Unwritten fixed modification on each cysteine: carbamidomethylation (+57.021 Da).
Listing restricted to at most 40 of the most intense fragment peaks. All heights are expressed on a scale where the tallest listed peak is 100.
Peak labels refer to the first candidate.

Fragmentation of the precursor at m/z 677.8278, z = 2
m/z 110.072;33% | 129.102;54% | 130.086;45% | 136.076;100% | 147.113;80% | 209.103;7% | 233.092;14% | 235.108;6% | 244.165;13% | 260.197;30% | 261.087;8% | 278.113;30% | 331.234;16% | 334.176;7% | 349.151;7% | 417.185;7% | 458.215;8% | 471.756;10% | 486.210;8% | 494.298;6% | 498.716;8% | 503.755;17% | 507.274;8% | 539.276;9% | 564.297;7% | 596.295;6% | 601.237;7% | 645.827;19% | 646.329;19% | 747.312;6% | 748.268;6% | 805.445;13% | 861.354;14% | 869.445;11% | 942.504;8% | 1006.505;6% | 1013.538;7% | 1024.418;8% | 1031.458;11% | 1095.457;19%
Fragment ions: 147.113 y1 +K | 260.197 y2 +I | 331.234 y3 +A | 494.298 y4 +Y | 869.445 y7 +DM[Oxidation]L | 1006.505 y8 +H | 503.755 y8²⁺ | 539.276 y9²⁺ +A | 596.295 y10²⁺ +N | 278.113 b2 +YN | 349.151 b3 +A | 486.210 b4 +H | 601.237 b5 +D | 748.268 b6 +M[Oxidation] | 861.354 b7 +L | 1024.418 b8 +Y | 1095.457 b9 +A | 129.102 y1-H2O | 130.086 y1-NH3 | 805.445 y7-CH4SO | 942.504 y8-CH4SO | 471.756 y8-CH4SO²⁺ | 1013.538 y9-CH4SO | 507.274 y9-CH4SO²⁺ | 564.297 y10-CH4SO²⁺ | 261.087 b2-NH3 | 1031.458 b9-CH4SO | 458.215 a4 | 645.827 p-CH4SO²⁺ | 209.103 internal-AH | 235.108 internal-YA | 110.072 Imm-H | 136.076 Imm-Y | 646.329 p-CH4SO²⁺+i
Sequences that fit: {"YNAHDM[Oxidation]LYAIK": 0.99}
Formula: C61H91N15O18S | Theoretical neutral mass: 1353.6387 Da | Error: +1.7 ppm | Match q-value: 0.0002 | Protein: Glycogen synthase (glgA, A3DC42) | Precursor neutral mass: 1353.641 Da

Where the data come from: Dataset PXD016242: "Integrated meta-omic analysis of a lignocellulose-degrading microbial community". Sample conditions: organism: SEM1b microbial consortium (Ruminiclostridium thermocellum, Coprothermobacter proteolyticus, Methanothermobacter thermautotrophicus and others); material: cells from culture; medium: spruce cellulose medium; time: 23 h. Enzyme: trypsin. The measurements used Q Exactive as the mass spectrometer and HCD for fragmentation.